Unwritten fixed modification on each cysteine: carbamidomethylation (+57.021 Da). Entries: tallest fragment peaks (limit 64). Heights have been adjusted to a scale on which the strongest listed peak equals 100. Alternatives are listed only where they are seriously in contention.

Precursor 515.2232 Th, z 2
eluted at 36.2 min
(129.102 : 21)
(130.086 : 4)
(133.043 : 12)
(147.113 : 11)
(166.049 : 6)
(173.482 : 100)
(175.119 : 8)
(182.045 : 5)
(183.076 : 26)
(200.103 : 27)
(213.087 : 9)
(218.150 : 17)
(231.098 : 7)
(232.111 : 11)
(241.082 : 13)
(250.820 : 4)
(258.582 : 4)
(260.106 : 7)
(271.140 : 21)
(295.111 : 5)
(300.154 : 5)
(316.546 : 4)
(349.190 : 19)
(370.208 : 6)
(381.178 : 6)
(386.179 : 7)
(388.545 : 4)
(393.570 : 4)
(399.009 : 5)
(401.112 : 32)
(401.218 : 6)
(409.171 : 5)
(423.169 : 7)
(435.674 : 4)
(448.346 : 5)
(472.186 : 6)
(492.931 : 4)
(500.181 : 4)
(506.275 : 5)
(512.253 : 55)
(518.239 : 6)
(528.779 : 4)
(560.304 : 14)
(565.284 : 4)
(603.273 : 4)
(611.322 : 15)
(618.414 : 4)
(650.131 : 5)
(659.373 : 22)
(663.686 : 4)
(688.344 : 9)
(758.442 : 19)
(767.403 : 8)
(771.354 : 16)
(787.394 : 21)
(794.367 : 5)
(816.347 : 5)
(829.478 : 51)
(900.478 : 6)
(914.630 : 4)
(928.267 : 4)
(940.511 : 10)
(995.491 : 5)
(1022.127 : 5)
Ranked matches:
  EECVYMAK 99%
Formula: C43H68N10O15S2 | Monoisotopic mass: 1028.4307 Da | Mass error: +1.1 ppm | Intensity explained: 32% | Organism: Chlamydomonas reinhardtii | Observed mass: 1028.432 Da | Order taken from the database: none
Peak labels: 147.113: y1, 218.150: y2, 349.190: y3, 512.253: y4, 611.322: y5, 771.354: y6, 386.179: y6(2+), 129.102: y1-H2O, 130.086: y1-NH3, 241.082: b2-H2O, 401.112: b3-H2O, 500.181: b4-H2O, 231.098: a2, 423.169: internal CVY, 133.043: immonium C(cam)
Probably mixed in: AQAVVNGEIK/2 at m/z 514.79, with 200.103: b2, 271.140: b3, 370.208: b4, 560.304: y5, 659.373: y6, 758.442: y7, 829.478: y8

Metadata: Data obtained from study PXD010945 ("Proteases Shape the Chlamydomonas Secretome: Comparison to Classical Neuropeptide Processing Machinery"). The biological material was derived from Chlamydomonas reinhardtii. Enzyme used for proteolysis: trypsin. MS2 spectra: HCD, acquired on Orbitrap Fusion.